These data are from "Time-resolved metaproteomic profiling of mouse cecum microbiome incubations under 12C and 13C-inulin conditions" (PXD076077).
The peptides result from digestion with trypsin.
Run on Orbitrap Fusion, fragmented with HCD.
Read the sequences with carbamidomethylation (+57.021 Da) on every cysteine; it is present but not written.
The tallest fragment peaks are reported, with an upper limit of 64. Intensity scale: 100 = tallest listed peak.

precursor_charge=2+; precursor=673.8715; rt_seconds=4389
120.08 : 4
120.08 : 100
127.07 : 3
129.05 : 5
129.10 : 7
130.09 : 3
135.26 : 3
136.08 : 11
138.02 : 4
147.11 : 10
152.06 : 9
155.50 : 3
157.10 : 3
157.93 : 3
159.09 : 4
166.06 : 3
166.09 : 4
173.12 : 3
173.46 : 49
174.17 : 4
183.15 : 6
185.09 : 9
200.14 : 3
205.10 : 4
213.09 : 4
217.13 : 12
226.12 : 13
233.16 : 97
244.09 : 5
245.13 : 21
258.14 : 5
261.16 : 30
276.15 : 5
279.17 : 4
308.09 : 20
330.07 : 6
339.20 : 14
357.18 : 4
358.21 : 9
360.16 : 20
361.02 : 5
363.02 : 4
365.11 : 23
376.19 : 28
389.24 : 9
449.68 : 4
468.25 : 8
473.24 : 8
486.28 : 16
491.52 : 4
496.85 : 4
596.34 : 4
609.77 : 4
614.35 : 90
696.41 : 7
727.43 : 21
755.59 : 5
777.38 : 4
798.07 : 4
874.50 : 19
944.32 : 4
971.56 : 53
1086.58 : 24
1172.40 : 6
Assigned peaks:
Imm-F: 120.08
y1-H2O: 129.10
y1-NH3: 130.09
y1: 147.11
int(DP-CO): 185.09
int(DP): 213.09
int(PF-CO): 217.13
int(PQ): 226.12
a2: 233.16
int(PF): 245.13
y2-H2O: 258.14
b2: 261.16
y2: 276.15
int(LPQ): 339.20
int(PFL): 358.21
int(DPF): 360.16
b3: 376.19
y3: 389.24
int(PQIE): 468.25
b4: 473.24
y8++: 486.28
y5-H2O: 596.34
y5: 614.35
int(PFLPQI): 696.41
y6: 727.43
y7: 874.50
y8: 971.56
y9: 1086.58
Putative peptide: FLDPFLPQIEK
ID confidence: 99%
Modified residues: none
Molecular formula: C66H99N13O17
Precursor error: +0.2 ppm
Intensity explained: 73%
Bonds covered: 8 of 10